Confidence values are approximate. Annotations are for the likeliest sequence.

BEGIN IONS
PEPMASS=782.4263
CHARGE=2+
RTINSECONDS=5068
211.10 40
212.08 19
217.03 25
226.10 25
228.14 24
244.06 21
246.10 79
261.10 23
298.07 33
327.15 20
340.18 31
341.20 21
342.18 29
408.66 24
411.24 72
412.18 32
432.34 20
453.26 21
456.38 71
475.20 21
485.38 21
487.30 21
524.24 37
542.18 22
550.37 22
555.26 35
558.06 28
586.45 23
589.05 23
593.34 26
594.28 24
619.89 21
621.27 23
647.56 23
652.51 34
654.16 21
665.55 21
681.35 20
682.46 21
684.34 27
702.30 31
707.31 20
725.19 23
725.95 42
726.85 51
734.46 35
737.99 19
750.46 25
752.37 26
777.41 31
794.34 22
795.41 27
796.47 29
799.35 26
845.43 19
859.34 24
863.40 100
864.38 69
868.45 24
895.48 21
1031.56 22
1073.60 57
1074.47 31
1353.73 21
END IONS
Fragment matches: 246.10 y2 +VQ, 1353.73 y12, 211.10 b2 +LP, 411.24 b4 +AE, 524.24 b5 +L, 621.27 b6 +P, 734.46 b7 +L, 863.40 b8 +E, 1073.60 b10 +PL, 228.14 y2-H2O, 342.18 y3-H2O, 684.34 y6-NH3, 845.43 b8-H2O, 593.34 a6, 864.38 b8 isotope, 1074.47 b10 isotope
Call: LPAELPLEPLMNVQ (99%)
Mods: none; Formula: C71H118N16O21S; Calculated mass: 1562.8378 Da; Intensity explained: 35%; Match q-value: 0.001; Precursor neutral mass: 1562.838 Da; Peptide ends: one end was not made by the enzyme; Stretches of unproven order: L1-P2, A3-E4, P9-L10, M11-N12, V13-Q14

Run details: Organism of origin: Arabidopsis thaliana. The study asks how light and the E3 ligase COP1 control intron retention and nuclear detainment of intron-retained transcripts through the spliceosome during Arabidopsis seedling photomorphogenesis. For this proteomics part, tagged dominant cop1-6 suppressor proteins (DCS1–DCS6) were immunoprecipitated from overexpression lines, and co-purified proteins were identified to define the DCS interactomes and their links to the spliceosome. Experimental condition: genotype: DCS6 overexpression (YFP tag); treatment: immunoprecipitation bait DCS6 (YFP tag). The proteins had been digested by trypsin. MS instrument: Orbitrap Fusion | fragmentation: HCD. The fragment scans are low resolution (about ±0.5 m/z).